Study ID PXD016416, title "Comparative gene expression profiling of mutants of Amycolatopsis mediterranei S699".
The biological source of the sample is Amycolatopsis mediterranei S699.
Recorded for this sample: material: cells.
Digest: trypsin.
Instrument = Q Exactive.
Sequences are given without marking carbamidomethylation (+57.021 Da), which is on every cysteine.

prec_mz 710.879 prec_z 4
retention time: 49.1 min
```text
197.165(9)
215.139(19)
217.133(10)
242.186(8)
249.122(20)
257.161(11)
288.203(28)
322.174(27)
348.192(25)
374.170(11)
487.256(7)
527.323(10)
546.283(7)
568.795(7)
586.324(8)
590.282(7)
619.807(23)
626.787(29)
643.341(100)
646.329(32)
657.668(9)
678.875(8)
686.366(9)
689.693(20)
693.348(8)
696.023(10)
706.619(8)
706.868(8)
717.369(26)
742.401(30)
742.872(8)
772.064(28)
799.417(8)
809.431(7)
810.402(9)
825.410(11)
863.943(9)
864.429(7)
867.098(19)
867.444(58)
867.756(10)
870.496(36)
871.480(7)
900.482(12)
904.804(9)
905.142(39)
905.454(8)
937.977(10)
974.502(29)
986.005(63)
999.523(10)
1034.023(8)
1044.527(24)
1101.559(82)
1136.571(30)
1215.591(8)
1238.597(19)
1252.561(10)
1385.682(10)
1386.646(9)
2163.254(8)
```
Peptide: KLGLDAGSKPFELVFHGGSGSLPEEIR (high, 99%)
Modified residues: none | Chemical formula: C128H202N34O39 | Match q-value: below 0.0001 | Taxon: Amycolatopsis mediterranei
Marked peaks:
y_2	288.203
y_4	546.283
y_5	643.341
y_5^2	322.174
y_8	900.482
y_10	1044.527
y_11	1101.559
y_12	1238.597
y_12^2	619.807
y_13	1385.682
y_13^2	693.348
y_14^2	742.872
y_15^2	799.417
y_16^2	863.943
y_18^2	986.005
y_18^3	657.668
y_22^3	772.064
y_23^3	810.402
y_25^3	867.098
y_26^3	904.804
b_2	242.186
b_5	527.323
b_8	742.401
b_9	870.496
b_13^2	678.875
b_20^2	999.523
b_21-H2O^2	1034.023
p-NH3^4	706.619
internal PFE	374.170
internal PFEL	487.256
internal PFELV	586.324
p-NH3^4 M+1	706.868